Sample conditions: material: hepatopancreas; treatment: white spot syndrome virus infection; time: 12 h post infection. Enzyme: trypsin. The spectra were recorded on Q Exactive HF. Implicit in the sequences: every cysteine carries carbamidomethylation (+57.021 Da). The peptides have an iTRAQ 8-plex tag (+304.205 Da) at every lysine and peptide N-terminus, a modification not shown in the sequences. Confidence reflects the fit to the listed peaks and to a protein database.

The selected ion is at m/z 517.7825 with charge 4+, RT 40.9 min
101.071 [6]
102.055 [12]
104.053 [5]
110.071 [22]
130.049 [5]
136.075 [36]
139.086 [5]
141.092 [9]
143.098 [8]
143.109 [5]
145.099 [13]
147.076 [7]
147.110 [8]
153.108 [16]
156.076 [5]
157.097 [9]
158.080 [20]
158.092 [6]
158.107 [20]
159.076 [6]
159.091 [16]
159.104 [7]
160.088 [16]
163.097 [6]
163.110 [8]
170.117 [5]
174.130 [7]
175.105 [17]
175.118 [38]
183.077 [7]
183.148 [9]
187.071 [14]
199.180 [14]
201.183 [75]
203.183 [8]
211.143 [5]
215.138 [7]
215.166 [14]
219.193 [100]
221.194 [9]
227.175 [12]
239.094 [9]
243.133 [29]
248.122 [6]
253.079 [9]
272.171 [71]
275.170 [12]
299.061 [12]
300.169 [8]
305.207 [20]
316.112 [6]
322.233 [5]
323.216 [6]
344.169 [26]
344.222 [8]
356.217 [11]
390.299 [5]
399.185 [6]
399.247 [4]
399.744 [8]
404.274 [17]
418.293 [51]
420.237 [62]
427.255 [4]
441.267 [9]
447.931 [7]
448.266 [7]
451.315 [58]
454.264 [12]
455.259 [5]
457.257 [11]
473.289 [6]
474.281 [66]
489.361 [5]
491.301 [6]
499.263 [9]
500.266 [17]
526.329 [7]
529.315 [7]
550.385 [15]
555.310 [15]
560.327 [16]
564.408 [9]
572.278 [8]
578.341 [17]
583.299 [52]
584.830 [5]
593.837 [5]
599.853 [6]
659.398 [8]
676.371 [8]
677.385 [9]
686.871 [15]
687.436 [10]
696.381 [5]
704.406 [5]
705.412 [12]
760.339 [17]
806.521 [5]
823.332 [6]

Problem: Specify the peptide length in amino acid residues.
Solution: Number of residues: 12.

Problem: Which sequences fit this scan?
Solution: {"DYLGEELEQHVK": 0.99}

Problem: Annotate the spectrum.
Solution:
101.071,imm Q
102.055,imm E
110.071,imm H
136.075,imm Y
316.112,int GEE
344.222,y3^2
399.744,y4-NH3^2
420.237,b1
451.315,y1
529.315,y6^2
550.385,y2
555.310,a2
583.299,b2
584.830,y7-H2O^2
593.837,y7^2
686.871,y9^2
687.436,y3
696.381,b3